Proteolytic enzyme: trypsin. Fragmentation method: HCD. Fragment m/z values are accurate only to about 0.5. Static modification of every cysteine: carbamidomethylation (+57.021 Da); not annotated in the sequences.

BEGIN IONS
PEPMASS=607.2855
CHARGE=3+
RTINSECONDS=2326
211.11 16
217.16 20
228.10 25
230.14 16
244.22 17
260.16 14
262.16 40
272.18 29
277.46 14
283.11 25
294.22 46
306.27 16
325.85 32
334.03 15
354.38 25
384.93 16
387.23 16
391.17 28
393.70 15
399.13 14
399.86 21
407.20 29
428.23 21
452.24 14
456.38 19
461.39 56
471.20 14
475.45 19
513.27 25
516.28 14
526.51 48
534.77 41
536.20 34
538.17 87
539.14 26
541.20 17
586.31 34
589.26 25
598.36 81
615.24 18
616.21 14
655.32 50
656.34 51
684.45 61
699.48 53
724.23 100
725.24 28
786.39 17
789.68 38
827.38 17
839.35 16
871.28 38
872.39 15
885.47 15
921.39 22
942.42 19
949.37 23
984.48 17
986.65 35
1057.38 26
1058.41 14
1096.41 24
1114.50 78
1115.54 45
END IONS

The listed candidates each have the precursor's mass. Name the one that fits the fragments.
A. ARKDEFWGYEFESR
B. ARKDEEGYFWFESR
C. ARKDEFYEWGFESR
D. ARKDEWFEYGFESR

Which one? B, ARKDEEGYFWFESR.

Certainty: 0.99
Ion assignments: 211.11 b2-NH3 | 228.10 b2 | 262.16 y2 | 391.17 y3 | 393.70 b7++ | 471.20 b4 | 475.45 b8++ | 538.17 y4 | 539.14 y4 13C | 724.23 y5 | 725.24 y5 13C | 786.39 b7 | 871.28 y6 | 872.39 y6 13C | 949.37 b8 | 1096.41 b9